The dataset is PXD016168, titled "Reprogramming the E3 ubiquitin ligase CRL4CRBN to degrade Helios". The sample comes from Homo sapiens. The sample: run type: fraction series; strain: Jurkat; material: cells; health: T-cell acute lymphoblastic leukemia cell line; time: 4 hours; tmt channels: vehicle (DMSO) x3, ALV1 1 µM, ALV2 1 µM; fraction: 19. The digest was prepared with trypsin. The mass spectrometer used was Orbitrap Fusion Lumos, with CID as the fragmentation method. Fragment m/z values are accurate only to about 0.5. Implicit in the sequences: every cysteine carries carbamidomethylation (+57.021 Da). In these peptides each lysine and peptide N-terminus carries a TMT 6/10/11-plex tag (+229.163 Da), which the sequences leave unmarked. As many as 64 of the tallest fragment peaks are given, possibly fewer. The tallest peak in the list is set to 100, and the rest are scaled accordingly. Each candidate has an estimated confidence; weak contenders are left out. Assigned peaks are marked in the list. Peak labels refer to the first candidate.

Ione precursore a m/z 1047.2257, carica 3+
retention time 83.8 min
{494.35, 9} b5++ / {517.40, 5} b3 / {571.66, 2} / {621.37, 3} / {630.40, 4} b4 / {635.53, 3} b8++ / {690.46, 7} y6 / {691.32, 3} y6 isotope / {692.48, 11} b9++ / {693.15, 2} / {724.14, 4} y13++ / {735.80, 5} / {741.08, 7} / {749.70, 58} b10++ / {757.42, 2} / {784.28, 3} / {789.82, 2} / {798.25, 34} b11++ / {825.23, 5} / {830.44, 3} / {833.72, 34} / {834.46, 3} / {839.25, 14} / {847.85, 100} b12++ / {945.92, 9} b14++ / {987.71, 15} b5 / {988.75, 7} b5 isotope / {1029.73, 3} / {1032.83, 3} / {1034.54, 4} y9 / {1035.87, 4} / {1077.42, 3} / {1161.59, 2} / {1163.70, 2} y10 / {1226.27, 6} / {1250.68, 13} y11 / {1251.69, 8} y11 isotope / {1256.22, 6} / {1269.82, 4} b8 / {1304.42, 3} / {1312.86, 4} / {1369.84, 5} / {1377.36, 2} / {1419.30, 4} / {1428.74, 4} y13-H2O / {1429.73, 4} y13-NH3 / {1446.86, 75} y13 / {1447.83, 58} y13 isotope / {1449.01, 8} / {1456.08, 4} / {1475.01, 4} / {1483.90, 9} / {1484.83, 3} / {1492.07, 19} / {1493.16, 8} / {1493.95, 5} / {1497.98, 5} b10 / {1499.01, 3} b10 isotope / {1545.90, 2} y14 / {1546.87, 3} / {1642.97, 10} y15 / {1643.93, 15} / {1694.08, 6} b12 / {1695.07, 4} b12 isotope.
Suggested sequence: GTEIKPGQNNPVPVSETNESSIVER
Match confidence: 0.99
Mods: only the fixed ones; Monoisotopic mass: 3138.6563 Da; Precursor mass error: -0.3 ppm; Share of listed intensity explained: 69%; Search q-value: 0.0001; Taxon: Homo sapiens; Precursor neutral mass: 3138.655 Da; Order taken from the database: G1-E3, P6-Q8, P13-V14, T17-E19, S20-R25